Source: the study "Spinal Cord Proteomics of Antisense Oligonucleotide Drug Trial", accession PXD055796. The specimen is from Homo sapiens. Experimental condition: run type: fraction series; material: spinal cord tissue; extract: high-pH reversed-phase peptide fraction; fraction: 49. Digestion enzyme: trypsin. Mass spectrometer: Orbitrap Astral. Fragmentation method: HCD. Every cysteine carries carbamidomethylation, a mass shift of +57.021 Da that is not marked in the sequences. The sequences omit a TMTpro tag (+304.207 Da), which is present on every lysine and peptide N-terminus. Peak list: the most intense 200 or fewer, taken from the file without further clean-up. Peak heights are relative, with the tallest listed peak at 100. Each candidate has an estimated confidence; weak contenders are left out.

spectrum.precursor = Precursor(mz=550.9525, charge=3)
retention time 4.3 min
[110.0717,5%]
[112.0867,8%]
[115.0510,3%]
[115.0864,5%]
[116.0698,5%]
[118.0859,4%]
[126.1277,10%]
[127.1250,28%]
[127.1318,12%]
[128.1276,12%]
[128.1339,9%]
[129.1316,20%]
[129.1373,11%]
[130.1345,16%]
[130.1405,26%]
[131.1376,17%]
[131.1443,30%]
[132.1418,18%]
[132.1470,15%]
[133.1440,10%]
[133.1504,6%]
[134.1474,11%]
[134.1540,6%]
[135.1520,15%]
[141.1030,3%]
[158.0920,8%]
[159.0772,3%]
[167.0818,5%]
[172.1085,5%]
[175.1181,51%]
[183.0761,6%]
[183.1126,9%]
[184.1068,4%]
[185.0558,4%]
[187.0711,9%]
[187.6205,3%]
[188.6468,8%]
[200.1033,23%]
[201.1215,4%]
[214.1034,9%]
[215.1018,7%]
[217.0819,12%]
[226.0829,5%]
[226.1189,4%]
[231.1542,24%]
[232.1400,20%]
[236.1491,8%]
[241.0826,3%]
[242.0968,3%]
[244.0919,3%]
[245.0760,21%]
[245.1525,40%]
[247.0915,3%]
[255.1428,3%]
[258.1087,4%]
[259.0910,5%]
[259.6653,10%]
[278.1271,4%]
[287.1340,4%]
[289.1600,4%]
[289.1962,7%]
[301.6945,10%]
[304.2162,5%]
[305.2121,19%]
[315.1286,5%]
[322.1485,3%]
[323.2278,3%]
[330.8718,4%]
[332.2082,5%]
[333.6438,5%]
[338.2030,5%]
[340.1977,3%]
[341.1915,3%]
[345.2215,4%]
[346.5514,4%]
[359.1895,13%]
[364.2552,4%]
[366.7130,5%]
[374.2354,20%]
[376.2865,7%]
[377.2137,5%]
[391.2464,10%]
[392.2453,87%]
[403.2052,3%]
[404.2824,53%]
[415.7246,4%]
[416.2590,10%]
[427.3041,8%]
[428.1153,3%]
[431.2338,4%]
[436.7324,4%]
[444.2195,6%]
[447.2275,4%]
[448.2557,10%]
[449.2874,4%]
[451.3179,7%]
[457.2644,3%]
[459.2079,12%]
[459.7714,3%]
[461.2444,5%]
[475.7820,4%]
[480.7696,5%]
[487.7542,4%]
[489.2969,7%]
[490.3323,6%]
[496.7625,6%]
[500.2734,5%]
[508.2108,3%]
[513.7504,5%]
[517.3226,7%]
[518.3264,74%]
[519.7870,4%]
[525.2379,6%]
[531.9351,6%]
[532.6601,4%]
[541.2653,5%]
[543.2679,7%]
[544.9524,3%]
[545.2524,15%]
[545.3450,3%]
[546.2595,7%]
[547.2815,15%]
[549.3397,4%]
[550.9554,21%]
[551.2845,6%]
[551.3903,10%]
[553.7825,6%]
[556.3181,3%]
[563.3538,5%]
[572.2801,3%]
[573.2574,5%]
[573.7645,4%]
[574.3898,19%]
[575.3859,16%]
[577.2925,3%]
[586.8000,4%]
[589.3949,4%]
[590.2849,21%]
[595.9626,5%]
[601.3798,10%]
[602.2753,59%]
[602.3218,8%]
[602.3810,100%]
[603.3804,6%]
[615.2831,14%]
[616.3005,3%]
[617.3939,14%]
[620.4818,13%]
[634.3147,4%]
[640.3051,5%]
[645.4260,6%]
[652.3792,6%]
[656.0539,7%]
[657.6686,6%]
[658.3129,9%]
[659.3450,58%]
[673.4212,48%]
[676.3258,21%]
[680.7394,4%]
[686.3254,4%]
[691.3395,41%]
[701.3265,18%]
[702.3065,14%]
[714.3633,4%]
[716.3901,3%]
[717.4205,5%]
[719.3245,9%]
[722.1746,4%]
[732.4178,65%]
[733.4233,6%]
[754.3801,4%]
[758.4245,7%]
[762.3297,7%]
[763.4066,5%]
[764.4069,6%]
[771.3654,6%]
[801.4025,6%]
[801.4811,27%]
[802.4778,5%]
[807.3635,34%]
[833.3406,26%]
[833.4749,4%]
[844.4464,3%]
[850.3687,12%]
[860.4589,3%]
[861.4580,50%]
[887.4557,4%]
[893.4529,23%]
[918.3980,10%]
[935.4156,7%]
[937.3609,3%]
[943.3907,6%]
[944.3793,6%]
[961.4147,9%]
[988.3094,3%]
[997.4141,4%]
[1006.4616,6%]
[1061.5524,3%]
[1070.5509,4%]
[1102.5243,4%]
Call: SPLAQMEEER[+0.9840]R
Match confidence: 80%
Next best: other, 20%
Fragment ions:
602.3810	b3
392.2453	b1
175.1181	y1
673.4212	b4
131.1443	reporter
127.1250	reporter
801.4811	b5
130.1405	reporter
833.3406	y6-NH3
590.2849	y4
129.1316	reporter
305.2121	intact tag
574.3898	a3
132.1418	reporter
131.1376	reporter
130.1345	reporter
135.1520	reporter
132.1470	reporter
702.3065	y5-NH3
128.1276	reporter
850.3687	y6
127.1318	reporter
129.1373	reporter
134.1474	reporter
133.1440	reporter
126.1277	reporter
719.3245	y5
128.1339	reporter
158.0920	y1-NH3
112.0867	imm(R-NH3)
489.2969	b2
645.4260	a4
133.1504	reporter
134.1540	reporter
444.2195	y3-NH3
603.3804	b3 iso1
525.2379	y8^2
461.2444	y3
573.2574	y4-NH3
802.4778	b5 iso1
287.1340	y4-NH3^2
1061.5524	b7
572.2801	y4-H2O
544.9524	precursor-H2O^3